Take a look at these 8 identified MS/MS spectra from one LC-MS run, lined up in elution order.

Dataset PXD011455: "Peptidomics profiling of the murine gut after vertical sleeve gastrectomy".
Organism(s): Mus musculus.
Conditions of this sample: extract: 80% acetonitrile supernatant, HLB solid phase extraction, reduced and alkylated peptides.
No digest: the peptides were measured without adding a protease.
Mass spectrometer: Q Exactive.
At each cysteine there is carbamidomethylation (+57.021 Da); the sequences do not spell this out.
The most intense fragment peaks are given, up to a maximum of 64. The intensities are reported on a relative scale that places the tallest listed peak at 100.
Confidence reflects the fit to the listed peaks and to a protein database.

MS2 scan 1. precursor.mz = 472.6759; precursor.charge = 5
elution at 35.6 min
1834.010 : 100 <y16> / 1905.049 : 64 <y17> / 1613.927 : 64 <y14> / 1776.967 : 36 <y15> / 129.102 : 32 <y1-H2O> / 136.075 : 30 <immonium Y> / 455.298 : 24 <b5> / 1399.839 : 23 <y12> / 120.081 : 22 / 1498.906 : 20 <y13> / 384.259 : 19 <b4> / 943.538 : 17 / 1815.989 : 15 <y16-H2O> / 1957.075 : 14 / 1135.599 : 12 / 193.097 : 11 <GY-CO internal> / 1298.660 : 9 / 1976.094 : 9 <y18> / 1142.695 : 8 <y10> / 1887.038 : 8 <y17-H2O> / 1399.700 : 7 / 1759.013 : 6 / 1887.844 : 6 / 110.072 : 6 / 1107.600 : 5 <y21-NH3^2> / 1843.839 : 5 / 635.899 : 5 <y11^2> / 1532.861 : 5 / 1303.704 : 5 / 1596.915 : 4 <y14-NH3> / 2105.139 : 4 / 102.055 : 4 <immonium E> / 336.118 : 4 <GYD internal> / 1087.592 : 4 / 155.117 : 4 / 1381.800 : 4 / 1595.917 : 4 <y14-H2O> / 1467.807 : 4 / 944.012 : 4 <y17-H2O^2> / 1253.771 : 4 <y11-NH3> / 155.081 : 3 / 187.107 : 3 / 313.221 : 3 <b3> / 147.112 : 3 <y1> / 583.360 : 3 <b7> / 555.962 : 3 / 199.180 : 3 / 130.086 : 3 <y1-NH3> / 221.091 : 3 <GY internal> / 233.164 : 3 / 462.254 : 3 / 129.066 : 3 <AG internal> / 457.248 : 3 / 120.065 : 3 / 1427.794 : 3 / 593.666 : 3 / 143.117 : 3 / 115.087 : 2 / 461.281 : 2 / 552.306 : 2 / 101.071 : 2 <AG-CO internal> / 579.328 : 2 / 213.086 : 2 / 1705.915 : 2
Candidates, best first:
- KALAAAGYDVEKNNSRIKLGLK (prob. 99%)
Calculated mass: 2358.3383 Da | Mass error: +2.0 ppm | Precursor neutral mass: 2358.343 Da | Stretches of unproven order: K1-L3, N13-L21

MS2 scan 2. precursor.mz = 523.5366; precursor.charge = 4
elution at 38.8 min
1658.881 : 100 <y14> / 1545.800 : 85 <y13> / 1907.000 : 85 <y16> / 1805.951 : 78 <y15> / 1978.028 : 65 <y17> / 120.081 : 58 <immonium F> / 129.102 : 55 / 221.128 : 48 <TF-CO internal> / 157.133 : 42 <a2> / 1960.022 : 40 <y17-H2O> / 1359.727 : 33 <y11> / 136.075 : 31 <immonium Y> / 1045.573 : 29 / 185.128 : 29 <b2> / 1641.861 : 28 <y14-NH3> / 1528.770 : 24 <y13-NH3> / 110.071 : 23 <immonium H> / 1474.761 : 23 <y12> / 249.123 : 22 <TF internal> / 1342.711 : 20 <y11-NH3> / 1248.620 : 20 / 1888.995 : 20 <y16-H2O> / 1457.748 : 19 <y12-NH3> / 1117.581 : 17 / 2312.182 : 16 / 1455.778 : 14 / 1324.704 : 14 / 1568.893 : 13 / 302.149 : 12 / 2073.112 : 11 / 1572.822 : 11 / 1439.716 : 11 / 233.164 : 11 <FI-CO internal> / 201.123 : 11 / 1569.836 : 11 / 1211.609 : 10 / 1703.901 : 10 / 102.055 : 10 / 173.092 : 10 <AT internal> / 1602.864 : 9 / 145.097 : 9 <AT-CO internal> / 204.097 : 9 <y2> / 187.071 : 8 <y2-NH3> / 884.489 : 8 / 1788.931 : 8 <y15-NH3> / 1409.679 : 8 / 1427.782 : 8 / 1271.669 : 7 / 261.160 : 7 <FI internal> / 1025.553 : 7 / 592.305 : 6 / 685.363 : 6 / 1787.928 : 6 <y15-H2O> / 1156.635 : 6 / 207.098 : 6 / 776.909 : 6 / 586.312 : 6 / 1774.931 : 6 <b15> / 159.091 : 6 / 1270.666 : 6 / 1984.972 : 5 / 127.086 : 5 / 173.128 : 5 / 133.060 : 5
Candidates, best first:
- IATFIADHIRHHAKYLNA (prob. 99%)
Calculated mass: 2090.1174 Da | Mass error: -0.0 ppm | Precursor neutral mass: 2090.117 Da | Stretches of unproven order: H8-Y15, N17-A18

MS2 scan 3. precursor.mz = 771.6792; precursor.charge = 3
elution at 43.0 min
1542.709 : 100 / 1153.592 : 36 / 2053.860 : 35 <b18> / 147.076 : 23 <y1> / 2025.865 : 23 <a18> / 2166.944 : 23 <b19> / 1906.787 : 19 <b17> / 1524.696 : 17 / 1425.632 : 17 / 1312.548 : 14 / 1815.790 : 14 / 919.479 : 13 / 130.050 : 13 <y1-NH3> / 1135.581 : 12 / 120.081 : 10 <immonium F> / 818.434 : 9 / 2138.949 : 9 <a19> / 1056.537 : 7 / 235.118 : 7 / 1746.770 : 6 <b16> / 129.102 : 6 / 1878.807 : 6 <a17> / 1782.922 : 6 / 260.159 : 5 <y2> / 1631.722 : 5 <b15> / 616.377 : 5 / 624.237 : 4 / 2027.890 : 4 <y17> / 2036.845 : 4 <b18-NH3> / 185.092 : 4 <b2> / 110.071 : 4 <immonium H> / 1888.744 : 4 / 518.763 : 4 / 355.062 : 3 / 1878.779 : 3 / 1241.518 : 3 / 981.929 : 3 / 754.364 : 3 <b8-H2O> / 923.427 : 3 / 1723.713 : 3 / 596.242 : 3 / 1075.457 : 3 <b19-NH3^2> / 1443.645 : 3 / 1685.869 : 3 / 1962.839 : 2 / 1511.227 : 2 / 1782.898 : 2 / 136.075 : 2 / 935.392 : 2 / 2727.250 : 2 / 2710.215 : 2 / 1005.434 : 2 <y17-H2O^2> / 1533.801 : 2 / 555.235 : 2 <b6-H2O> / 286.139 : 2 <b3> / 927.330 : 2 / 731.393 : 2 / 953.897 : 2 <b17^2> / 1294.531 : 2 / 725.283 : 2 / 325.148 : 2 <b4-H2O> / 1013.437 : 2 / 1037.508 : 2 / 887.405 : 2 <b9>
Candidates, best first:
- (+42.01)-AATGTEAKDLENHHNDCFIQ (prob. 90%)
Calculated mass: 2312.0128 Da | Mass error: +1.3 ppm | Precursor neutral mass: 2312.016 Da | Stretches of unproven order: A1-A2, G4-D9, L10-N15

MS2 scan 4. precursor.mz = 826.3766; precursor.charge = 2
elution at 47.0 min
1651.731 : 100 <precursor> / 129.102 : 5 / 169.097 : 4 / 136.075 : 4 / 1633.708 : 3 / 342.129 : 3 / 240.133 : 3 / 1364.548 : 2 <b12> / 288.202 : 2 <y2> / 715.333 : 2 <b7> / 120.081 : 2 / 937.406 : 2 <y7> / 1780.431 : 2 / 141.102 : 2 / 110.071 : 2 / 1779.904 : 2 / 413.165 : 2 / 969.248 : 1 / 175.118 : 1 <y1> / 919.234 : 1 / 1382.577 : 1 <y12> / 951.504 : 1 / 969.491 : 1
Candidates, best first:
- (+42.01)-ARGSVSDEEMMELR (prob. 90%)
Calculated mass: 1650.7342 Da | Mass error: +2.7 ppm | Precursor neutral mass: 1650.739 Da | Stretches of unproven order: A1-R2, G3-D7, E8-E12

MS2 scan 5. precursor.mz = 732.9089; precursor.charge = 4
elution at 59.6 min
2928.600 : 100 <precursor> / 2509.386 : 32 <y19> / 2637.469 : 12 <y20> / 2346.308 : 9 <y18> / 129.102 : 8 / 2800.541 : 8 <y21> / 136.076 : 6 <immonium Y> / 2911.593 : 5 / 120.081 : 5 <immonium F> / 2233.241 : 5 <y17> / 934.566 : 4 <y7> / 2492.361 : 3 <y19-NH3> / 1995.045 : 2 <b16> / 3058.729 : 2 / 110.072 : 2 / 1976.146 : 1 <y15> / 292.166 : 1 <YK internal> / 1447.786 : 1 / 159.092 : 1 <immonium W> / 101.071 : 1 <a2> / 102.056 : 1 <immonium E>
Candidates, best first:
- GAYKYIQELWRKKQSDVMRFLLR (prob. 90%)
Calculated mass: 2927.5956 Da | Mass error: +3.7 ppm | Precursor neutral mass: 2927.606 Da | Stretches of unproven order: G1-A2, Q7-E8, L9-D16, V17-R23

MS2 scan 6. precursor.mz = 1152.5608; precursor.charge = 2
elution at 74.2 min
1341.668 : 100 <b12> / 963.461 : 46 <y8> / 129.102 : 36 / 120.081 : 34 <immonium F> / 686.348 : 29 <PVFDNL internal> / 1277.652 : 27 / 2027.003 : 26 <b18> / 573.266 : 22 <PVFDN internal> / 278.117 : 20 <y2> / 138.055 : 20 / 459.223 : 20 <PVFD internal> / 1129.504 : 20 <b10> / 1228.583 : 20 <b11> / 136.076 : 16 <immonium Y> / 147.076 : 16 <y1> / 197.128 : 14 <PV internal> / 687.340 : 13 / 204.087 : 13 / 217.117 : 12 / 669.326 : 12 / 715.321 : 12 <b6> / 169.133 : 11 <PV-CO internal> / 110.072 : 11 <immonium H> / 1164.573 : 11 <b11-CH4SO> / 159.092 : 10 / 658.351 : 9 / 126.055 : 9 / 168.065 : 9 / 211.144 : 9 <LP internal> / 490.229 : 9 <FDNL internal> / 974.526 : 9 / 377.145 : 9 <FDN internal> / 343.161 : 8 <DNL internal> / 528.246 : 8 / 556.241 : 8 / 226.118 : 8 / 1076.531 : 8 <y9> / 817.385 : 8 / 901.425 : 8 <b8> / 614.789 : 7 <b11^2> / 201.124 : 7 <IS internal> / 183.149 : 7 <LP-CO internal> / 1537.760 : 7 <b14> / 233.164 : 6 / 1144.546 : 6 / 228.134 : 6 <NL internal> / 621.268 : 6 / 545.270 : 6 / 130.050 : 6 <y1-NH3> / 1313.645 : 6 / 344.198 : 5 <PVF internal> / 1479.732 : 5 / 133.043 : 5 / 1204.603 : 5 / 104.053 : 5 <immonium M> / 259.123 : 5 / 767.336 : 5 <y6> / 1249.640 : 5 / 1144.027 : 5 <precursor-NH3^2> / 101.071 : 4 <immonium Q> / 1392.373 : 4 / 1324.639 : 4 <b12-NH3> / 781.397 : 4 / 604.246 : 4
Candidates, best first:
- M(+15.99)GYPHISVNNVLPVFDNLMQ (prob. 85%)
- something unlisted (prob. 15%)
Calculated mass: 2303.1079 Da | Mass error: -0.4 ppm | Precursor neutral mass: 2303.107 Da | Stretches of unproven order: M1-I6, S7-V8, P13-V14, F15-L18

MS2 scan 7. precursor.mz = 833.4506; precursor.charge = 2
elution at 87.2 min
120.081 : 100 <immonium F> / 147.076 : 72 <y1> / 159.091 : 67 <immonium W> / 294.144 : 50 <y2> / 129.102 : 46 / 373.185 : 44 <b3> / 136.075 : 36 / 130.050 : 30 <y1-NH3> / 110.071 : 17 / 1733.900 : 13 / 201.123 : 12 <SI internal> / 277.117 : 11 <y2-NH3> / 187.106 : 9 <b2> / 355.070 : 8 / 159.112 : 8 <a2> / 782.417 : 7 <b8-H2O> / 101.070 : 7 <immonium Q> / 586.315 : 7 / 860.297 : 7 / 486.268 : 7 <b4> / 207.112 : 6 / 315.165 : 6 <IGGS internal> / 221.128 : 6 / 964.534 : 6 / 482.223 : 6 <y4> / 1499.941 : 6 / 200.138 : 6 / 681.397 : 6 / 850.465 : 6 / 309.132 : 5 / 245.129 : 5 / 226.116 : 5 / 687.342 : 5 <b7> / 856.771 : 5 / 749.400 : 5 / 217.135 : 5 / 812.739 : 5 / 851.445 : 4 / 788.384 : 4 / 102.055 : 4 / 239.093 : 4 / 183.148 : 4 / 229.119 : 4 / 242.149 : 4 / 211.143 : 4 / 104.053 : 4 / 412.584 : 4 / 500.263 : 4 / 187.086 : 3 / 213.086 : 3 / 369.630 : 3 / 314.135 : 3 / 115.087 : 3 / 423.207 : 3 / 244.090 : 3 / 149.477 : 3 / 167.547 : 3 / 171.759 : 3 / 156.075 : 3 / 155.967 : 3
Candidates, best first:
- SVWIGGSILASLSTFQ (prob. 90%)
Calculated mass: 1664.8774 Da | Mass error: +5.6 ppm | Precursor neutral mass: 1664.887 Da | Stretches of unproven order: S1-V2, G5-S7, I8-L12, S13-T14

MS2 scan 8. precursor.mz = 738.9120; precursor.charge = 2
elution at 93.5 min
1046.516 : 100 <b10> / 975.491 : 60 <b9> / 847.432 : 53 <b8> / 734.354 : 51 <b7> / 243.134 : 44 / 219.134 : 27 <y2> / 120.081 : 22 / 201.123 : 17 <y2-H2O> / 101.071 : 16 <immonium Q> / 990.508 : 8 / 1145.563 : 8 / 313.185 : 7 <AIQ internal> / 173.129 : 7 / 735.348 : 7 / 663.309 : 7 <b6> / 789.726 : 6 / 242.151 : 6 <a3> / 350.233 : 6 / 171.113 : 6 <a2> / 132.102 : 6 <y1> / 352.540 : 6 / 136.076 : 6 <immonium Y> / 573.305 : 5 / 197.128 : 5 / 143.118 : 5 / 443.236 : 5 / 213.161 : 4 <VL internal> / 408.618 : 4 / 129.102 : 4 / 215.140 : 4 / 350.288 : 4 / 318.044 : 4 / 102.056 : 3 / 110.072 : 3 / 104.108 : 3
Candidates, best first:
- TPAMYVAIQAVLSL (prob. 99%)
Calculated mass: 1475.8058 Da | Mass error: +2.5 ppm | Precursor neutral mass: 1475.809 Da | Stretches of unproven order: T1-V6, V11-L12